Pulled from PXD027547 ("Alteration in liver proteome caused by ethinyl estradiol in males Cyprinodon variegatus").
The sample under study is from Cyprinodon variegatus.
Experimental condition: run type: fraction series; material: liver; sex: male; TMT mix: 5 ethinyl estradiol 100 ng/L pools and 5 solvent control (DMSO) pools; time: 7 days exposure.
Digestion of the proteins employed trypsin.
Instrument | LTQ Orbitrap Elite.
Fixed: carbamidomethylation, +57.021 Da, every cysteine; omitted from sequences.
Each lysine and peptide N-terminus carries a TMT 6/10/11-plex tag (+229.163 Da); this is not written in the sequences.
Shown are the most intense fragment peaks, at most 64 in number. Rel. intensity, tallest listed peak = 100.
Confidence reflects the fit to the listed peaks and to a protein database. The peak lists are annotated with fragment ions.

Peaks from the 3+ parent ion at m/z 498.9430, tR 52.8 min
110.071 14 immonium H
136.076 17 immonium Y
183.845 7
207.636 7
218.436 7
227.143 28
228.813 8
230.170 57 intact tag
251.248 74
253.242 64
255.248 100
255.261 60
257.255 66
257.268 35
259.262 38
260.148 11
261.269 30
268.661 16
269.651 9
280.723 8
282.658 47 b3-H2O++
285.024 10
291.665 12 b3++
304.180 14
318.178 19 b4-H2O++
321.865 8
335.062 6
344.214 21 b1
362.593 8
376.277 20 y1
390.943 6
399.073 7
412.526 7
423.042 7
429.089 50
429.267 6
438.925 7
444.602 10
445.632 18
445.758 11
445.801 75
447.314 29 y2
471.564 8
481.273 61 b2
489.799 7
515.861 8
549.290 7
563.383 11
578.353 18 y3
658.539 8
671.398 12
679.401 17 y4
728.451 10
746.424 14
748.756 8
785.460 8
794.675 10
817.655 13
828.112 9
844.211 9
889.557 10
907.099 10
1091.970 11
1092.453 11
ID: NHTAYTMAK
Confidence: 0.99
PTMs: only the fixed ones; Formula: C60[13C]8H109N15[15N]2O18S; Explained intensity: 25%; Observed mass: 1493.807 Da; Order taken from the database: A4-Y5